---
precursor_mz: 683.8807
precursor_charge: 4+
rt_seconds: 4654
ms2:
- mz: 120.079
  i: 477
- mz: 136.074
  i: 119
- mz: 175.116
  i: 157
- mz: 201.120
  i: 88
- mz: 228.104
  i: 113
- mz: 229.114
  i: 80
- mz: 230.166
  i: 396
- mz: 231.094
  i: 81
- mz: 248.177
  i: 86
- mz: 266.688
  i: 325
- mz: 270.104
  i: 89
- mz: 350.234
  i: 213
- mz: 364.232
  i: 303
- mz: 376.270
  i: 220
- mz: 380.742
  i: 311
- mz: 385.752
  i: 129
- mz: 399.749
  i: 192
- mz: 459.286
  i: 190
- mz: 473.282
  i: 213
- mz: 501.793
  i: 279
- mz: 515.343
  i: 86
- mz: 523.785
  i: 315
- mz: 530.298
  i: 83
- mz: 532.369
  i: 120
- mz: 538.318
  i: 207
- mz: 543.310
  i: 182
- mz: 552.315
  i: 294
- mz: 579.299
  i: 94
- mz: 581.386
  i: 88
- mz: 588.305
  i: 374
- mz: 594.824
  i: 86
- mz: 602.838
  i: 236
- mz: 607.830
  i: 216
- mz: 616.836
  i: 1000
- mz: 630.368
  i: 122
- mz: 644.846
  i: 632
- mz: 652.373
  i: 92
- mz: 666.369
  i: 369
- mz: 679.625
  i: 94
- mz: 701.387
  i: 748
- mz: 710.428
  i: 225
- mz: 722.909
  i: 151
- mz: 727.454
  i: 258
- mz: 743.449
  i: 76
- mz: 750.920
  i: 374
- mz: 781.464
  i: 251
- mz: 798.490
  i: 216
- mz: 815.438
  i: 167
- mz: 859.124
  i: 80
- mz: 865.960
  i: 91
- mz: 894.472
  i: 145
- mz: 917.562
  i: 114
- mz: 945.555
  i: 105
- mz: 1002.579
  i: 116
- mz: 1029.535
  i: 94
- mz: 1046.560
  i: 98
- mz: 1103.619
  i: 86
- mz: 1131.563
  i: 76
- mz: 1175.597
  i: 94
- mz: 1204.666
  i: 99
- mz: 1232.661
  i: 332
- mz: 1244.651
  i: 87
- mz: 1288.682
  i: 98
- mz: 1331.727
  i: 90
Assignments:
376.270: y1
532.369: y2
266.688: y2(2+)
380.742: y4(2+)
1046.560: y7
523.785: y7(2+)
1175.597: y8
588.305: y8(2+)
1288.682: y9
644.846: y9(2+)
701.387: y10(2+)
750.920: y11(2+)
815.438: y12(2+)
865.960: y13(2+)
894.472: y14(2+)
727.454: b4
364.232: b4(2+)
798.490: b5
399.749: b5(2+)
945.555: b6
473.282: b6(2+)
1002.579: b7
501.793: b7(2+)
1103.619: b8
552.315: b8(2+)
1232.661: b9
616.836: b9(2+)
1331.727: b10
666.369: b10(2+)
722.909: b11(2+)
515.343: y2-17
630.368: y3-17
743.449: y4-17
1029.535: y7-17
579.299: y8-18(2+)
581.386: b3-17
710.428: b4-17
781.464: b5-17
543.310: b8-18(2+)
607.830: b9-18(2+)
917.562: a6
1204.666: a9
679.625: parent-17(4+)
201.120: VE-28 internal
229.114: VE internal
231.094: TE internal
120.079: immonium F
230.166: tag ion
Match: [TMT6plex]-RIVEAFGTEVLLENGDIDRK[TMT6plex]
P(correct): 0.99
Also possible: none in contention
Modified residues: a TMT 6/10/11-plex tag on the N-terminus and a TMT 6/10/11-plex tag on K20
Formula: C115[13C]8H204N30[15N]2O37
Calculated mass: 2731.5274 Da
Mass error: -12.3 ppm
Intensity explained: 84%
Taxon: Mus musculus
Order not shown by the fragments: R1-E4, N14-D16, I17-D18

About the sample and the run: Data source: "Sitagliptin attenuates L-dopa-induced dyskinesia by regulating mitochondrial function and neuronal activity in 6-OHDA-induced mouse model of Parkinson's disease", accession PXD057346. Sample source (organism): Mus musculus. Experimental condition: run type: fraction series; material: striatum; mixed conditions: vehicle + L-dopa and sitagliptin + L-dopa; fraction: fraction 03. Digest: trypsin. Data were collected with HCD fragmentation on Orbitrap Exploris 240.